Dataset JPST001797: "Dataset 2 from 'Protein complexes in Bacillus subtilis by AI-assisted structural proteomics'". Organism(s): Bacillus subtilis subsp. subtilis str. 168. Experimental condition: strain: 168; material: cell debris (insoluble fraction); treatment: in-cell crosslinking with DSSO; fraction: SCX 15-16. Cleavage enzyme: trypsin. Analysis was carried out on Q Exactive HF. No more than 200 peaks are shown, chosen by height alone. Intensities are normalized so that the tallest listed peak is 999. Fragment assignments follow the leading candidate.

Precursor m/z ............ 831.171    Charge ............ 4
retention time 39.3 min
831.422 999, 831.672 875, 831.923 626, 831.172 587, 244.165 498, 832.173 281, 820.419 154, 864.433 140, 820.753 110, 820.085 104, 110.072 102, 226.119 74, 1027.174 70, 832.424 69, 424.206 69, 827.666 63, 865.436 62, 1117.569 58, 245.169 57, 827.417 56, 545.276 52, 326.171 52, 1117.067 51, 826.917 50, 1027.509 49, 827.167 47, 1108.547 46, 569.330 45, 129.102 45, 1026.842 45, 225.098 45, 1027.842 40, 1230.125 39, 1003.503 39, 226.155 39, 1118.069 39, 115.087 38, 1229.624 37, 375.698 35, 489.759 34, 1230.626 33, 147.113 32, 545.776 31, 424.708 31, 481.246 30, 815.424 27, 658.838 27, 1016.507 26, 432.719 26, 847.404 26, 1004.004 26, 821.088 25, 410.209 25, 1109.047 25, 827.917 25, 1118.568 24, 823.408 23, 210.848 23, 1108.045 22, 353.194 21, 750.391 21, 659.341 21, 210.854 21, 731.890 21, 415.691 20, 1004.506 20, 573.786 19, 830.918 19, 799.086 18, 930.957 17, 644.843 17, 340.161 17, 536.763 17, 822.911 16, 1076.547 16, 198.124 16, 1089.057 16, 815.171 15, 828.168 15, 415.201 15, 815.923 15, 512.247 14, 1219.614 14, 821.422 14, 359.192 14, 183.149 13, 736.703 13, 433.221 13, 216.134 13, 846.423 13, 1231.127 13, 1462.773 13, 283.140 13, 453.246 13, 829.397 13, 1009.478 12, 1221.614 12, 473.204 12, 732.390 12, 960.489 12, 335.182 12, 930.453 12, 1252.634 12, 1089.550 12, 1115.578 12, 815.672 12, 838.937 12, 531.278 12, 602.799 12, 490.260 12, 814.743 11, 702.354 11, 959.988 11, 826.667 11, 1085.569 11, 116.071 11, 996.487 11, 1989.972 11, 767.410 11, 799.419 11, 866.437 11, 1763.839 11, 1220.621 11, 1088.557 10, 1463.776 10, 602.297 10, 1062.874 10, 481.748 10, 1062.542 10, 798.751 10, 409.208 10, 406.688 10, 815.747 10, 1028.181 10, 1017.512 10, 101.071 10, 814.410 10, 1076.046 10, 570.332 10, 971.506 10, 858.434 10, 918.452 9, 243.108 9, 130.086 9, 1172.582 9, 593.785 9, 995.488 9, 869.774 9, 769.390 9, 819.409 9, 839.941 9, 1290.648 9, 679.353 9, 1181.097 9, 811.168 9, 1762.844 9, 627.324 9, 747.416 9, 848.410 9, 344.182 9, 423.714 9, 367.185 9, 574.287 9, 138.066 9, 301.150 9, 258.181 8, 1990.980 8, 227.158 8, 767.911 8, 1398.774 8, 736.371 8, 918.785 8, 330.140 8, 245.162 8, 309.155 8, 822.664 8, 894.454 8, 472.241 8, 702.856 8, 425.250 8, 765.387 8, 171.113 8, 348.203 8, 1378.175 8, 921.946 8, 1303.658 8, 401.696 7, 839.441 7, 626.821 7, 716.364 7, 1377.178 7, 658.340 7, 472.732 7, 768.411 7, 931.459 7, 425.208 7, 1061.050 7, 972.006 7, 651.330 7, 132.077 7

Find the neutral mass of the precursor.
Taking the proton mass 1.00728 off the m/z and then multiplying by 4 gives 3320.655 Da.

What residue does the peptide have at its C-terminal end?
Lysine [K].

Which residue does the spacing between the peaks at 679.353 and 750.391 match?
Gap: 71.038 | Match: alanine (A) | Residue mass: 71.037

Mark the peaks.
- 147.113: y_1
- 244.165: y_2
- 359.192: y_3
- 569.330: y_5
- 716.364: y_6
- 1016.507: y_9
- 1115.578: y_10
- 1252.634: y_11
- 626.821: y_11 2+
- 1462.773: y_13
- 731.890: y_13 2+
- 767.410: y_14 2+
- 838.937: y_15 2+
- 959.988: y_17 2+
- 1003.503: y_18 2+
- 1088.557: y_20 2+
- 1117.067: y_21 2+
- 1181.097: y_22 2+
- 1229.624: y_23 2+
- 820.085: y_23 3+
- 225.098: b_2
- 353.194: b_3
- 679.353: b_6
- 750.391: b_7
- 375.698: b_7 2+
- 864.433: b_8
- 432.719: b_8 2+
- 481.246: b_9 2+
- 545.276: b_10 2+
- 573.786: b_11 2+
- 602.297: b_12 2+
- 658.838: b_13 2+
- 702.354: b_14 2+
- 823.408: b_16 2+
- 930.453: b_18 2+
- 736.371: b_21 3+
- 769.390: b_22 3+
- 1303.658: b_25 2+
- 1377.178: b_26 2+
- 918.452: b_26 3+
- 1026.842: b_29 3+
- 129.102: y_1-H2O
- 130.086: y_1-NH3
- 226.155: y_2-H2O
- 1398.774: y_13-CH4SO
- 894.454: y_16-NH3 2+
- 971.506: y_18-CH4SO 2+
- 1108.547: y_21-NH3 2+
- 1172.582: y_22-NH3 2+
- 335.182: b_3-H2O
- 367.185: b_7-NH3 2+
- 846.423: b_8-H2O
- 847.404: b_8-NH3
- 423.714: b_8-H2O 2+
- 424.206: b_8-NH3 2+
- 472.241: b_9-H2O 2+
- 472.732: b_9-NH3 2+
- 536.763: b_10-NH3 2+
- 593.785: b_12-NH3 2+
- 921.946: b_18-NH3 2+
- 815.171: parent-CH4SO 4+
- 826.667: parent-H2O 4+
- 826.917: parent-NH3 4+
- 831.172: parent 4+
- 171.113: int(GI)
- 198.124: int(PQ-CO)
- 216.134: int(SK)
- 226.119: int(PQ)
- 243.108: int(NQ)
- 283.140: int(ANP)
- 301.150: int(TQA)
- 326.171: int(PLD)
- 330.140: int(SNQ)
- 340.161: int(NPQ)
- 348.203: int(PIH)
- 453.246: int(PQGGI)
- 473.204: int(M(+15.99)PLD)
- 512.247: int(PTQAN)
- 101.071: immonium Q
- 110.072: immonium H
- 227.158: y_2-H2O isotope
- 245.169: y_2 isotope
- 424.708: b_8-NH3 2+ isotope
- 425.208: b_8-NH3 2+ 2nd isotope
- 433.221: b_8 2+ isotope
- 481.748: b_9 2+ isotope
- 545.776: b_10 2+ isotope
- 570.332: y_5 isotope
- 574.287: b_11 2+ isotope
- 602.799: b_12 2+ isotope
- 627.324: y_11 2+ isotope
- 659.341: b_13 2+ isotope
- 702.856: b_14 2+ isotope
- 732.390: y_13 2+ isotope
- 736.703: b_21 3+ isotope
- 767.911: y_14 2+ isotope
- 768.411: y_14 2+ 2nd isotope
- 815.424: parent-CH4SO 4+ isotope
- 815.672: parent-CH4SO 4+ 2nd isotope
- 815.923: parent-CH4SO 4+ 3rd isotope
- 820.419: y_23 3+ isotope
- 820.753: y_23 3+ 2nd isotope
- 821.088: y_23 3+ 3rd isotope
- 827.167: parent-NH3 4+ isotope
- 827.417: parent-NH3 4+ 2nd isotope
- 827.666: parent-NH3 4+ 3rd isotope
- 831.422: parent 4+ isotope
- 831.672: parent 4+ 2nd isotope
- 831.923: parent 4+ 3rd isotope
- 839.441: y_15 2+ isotope
- 839.941: y_15 2+ 2nd isotope
- 848.410: b_8-NH3 isotope
- 865.436: b_8 isotope
- 866.437: b_8 2nd isotope
- 918.785: b_26 3+ isotope
- 930.957: b_18 2+ isotope
- 931.459: b_18 2+ 2nd isotope
- 960.489: y_17 2+ isotope
- 972.006: y_18-CH4SO 2+ isotope
- 1004.004: y_18 2+ isotope
- 1004.506: y_18 2+ 2nd isotope
- 1017.512: y_9 isotope
- 1027.174: b_29 3+ isotope
- 1027.509: b_29 3+ 2nd isotope
- 1027.842: b_29 3+ 3rd isotope
- 1089.057: y_20 2+ isotope
- 1089.550: y_20 2+ 2nd isotope
- 1109.047: y_21-NH3 2+ isotope
- 1117.569: y_21 2+ isotope
- 1118.069: y_21 2+ 2nd isotope
- 1118.568: y_21 2+ 3rd isotope
- 1230.125: y_23 2+ isotope
- 1230.626: y_23 2+ 2nd isotope
- 1231.127: y_23 2+ 3rd isotope
- 1463.776: y_13 isotope

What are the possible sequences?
{"HSKPTQANPQGGISNQE(+14.02)APIHVSNVM(+15.99)PLDPK": "90%"}

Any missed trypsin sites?
No.